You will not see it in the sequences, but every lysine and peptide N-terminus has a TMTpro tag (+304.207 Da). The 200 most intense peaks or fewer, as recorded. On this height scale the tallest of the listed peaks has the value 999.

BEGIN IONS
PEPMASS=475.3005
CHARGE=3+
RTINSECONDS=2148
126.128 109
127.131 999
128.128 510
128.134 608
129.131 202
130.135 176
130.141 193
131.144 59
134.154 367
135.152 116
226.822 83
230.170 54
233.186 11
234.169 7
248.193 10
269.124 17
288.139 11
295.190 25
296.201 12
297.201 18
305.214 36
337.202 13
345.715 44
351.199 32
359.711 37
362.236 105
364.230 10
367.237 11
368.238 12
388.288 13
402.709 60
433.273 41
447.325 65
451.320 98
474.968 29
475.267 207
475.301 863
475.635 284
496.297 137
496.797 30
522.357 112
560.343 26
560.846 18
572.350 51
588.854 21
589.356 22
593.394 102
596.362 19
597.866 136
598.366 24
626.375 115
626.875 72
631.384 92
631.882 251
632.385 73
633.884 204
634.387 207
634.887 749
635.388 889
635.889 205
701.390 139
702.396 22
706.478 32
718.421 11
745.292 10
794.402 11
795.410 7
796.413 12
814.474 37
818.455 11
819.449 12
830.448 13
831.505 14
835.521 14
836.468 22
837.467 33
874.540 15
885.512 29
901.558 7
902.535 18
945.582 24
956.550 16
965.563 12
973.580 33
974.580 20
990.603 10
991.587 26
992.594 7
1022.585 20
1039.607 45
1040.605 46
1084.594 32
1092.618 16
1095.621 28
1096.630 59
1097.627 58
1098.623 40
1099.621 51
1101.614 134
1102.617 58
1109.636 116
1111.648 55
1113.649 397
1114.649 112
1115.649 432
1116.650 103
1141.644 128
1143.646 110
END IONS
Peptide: QREIAAK
P(correct): 0.90
Theoretical neutral mass: 1422.8804 Da; Error: -0.5 ppm; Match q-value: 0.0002; Observed mass: 1422.880 Da
Peak labels:
* 127.131 = tag reporter
* 475.301 = prec³⁺
* 128.134 = tag reporter
* 128.128 = tag reporter
* 134.154 = tag reporter
* 475.635 = prec³⁺ iso1
* 129.131 = tag reporter
* 130.141 = tag reporter
* 130.135 = tag reporter
* 701.390 = b3-NH3
* 135.152 = tag reporter
* 522.357 = y2
* 126.128 = tag reporter
* 593.394 = y3
* 451.320 = y1
* 131.144 = tag reporter
* 572.350 = b2-NH3
* 433.273 = b1
* 814.474 = b4-NH3
* 359.711 = b3²⁺
* 305.214 = cleaved tag
* 973.580 = b6
* 351.199 = b3-NH3²⁺
* 706.478 = y4
* 885.512 = b5-NH3
* 295.190 = b2²⁺
* 945.582 = a6
* 702.396 = b3-NH3 iso1
* 974.580 = b6 iso1
* 297.201 = y3²⁺
* 902.535 = b5
* 956.550 = b6-NH3
* 874.540 = a5
* 835.521 = y5
* 831.505 = b4
* 718.421 = b3

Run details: The peptides come from proteins digested with trypsin. Spectrometer: Orbitrap Fusion Lumos.